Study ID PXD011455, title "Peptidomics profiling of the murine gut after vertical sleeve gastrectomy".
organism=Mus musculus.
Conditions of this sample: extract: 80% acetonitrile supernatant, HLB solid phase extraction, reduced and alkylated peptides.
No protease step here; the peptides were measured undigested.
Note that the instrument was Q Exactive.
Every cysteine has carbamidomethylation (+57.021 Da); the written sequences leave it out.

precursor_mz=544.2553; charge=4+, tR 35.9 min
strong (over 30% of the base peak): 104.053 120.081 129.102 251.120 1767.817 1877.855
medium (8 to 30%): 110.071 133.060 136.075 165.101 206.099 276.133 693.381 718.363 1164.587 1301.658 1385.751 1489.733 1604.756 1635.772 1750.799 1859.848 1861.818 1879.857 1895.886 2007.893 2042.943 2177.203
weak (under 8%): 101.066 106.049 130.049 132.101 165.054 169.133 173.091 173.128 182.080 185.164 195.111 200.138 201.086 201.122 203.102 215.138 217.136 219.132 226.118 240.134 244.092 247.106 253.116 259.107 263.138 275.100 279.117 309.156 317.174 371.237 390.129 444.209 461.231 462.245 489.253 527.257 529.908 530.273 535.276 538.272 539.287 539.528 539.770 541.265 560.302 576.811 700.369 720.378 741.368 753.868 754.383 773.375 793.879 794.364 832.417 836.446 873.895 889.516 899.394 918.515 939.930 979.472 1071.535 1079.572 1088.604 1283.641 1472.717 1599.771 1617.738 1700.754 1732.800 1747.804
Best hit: MFQYDSTHGKFNGTVKAEN
Assignment confidence: 0.99
Alternatives: none found
Mods: none; Calculated monoisotopic mass: 2172.9899 Da; Precursor error: +1.0 ppm; Backbone bonds with an ion: 13 of 18; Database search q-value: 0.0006; Neutral mass: 2172.992 Da; Residues whose order the peaks leave open: S6-T7, G9-K10, G13-T14, K16-E18
Fragment assignments:
104.053,imm. M
110.071,imm. H
120.081,imm. F
133.060,y1
136.075,imm. Y
173.091,int(AE-CO)
173.128,int(TV-CO)
200.138,int(KA)
201.086,int(AE)
201.122,int(TV)
244.092,y2-H2O
251.120,a2
276.133,int(FQ)
279.117,b2
444.209,y4-NH3
461.231,y4
560.302,y5
700.369,y7-H2O
718.363,y7
793.879,y15-H2O²⁺
794.364,y15-NH3²⁺
832.417,y8
939.930,y17-NH3²⁺
979.472,y9
1164.587,y11
1283.641,y12-H2O
1301.658,y12
1472.717,y14-NH3
1489.733,y14
1604.756,y15
1750.799,y16-NH3
1767.817,y16
1877.855,y17-H2O
1895.886,y17
2042.943,y18